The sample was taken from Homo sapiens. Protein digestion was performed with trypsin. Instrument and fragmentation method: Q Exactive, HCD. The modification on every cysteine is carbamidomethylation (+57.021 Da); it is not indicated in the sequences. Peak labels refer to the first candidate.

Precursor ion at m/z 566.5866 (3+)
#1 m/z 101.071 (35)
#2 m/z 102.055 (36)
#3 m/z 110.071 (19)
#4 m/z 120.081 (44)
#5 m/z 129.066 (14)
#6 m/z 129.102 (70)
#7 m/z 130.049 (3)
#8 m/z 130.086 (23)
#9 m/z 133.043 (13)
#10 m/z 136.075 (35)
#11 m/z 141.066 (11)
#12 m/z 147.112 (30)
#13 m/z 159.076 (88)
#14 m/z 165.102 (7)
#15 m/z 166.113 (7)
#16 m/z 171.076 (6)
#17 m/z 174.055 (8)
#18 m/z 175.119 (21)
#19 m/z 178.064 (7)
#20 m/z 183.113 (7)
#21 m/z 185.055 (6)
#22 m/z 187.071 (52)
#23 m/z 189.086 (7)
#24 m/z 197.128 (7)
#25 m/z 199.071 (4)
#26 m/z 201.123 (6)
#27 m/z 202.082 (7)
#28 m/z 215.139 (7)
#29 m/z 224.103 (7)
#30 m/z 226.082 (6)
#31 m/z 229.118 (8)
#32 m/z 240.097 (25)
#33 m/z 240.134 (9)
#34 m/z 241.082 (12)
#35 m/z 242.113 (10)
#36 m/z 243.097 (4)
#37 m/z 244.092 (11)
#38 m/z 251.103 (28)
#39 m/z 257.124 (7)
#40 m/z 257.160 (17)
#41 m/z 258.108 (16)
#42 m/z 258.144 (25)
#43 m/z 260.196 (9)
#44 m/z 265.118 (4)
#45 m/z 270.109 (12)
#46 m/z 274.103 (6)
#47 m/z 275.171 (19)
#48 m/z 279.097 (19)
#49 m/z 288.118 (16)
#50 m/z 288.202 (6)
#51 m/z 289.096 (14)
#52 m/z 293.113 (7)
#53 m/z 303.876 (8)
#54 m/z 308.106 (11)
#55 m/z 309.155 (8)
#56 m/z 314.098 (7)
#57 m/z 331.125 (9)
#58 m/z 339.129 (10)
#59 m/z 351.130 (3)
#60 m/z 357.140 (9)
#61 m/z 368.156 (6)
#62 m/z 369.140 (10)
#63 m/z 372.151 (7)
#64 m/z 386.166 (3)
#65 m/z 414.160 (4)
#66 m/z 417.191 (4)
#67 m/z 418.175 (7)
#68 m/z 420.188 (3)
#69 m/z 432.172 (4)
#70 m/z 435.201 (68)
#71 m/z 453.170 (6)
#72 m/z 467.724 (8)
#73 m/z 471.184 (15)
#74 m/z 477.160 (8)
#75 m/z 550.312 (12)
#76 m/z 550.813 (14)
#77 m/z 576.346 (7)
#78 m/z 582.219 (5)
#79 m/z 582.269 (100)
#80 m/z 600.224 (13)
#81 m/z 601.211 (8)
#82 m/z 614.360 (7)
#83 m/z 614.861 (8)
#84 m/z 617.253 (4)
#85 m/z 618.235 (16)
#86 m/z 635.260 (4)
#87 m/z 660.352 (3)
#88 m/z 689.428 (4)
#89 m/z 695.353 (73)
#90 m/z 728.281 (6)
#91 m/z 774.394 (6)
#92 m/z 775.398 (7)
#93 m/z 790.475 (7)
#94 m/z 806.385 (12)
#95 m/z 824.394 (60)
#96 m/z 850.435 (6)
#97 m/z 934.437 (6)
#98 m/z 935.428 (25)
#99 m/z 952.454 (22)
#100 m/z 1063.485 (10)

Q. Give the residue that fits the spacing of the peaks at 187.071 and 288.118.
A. It works out to 101.047, which fits threonine (T) (residue mass 101.048).

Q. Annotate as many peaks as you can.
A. 147.112 is y1 | 275.171 is y2 | 435.201 is y3 | 582.269 is y4 | 695.353 is y5 | 824.394 is y6 | 952.454 is y7 | 187.071 is b2 | 288.118 is b3 | 618.235 is b6 | 129.102 is y1-18 | 130.086 is y1-17 | 257.160 is y2-18 | 258.144 is y2-17 | 417.191 is y3-18 | 418.175 is y3-17 | 806.385 is y6-18 | 934.437 is y7-18 | 935.428 is y7-17 | 467.724 is y7-18^2+ | 1063.485 is y8-17 | 270.109 is b3-18 | 357.140 is b4-18 | 471.184 is b5-18 | 600.224 is b6-18 | 601.211 is b6-17 | 728.281 is b7-18 | 159.076 is a2 | 171.076 is int TS-18 | 189.086 is int TS | 202.082 is int SN | 226.082 is int NE-18 | 240.097 is int EQ-18 | 244.092 is int NE | 257.124 is int QQ | 258.108 is int EQ | 289.096 is int CQ | 308.106 is int FC | 331.125 is int SNE | 368.156 is int EQQ-18 | 372.151 is int NEQ | 386.166 is int EQQ | 432.172 is int TSNE | 101.071 is immonium Q | 102.055 is immonium E | 120.081 is immonium F | 133.043 is immonium C(cam)

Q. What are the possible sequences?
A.
1. DATSNEQQELFCQK 0.99

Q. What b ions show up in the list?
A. b2, b3 and b6.

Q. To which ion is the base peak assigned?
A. Assignment for m/z 582.269: y4, i.e. the last 4 residues (FCQK), charge 1+.

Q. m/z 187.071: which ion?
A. At m/z 187.071: b2, corresponding to the first 2 residues (DA), charge 1+.

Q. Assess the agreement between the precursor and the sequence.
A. The deviation from the calculated m/z of 566.5860 is +1.0 ppm.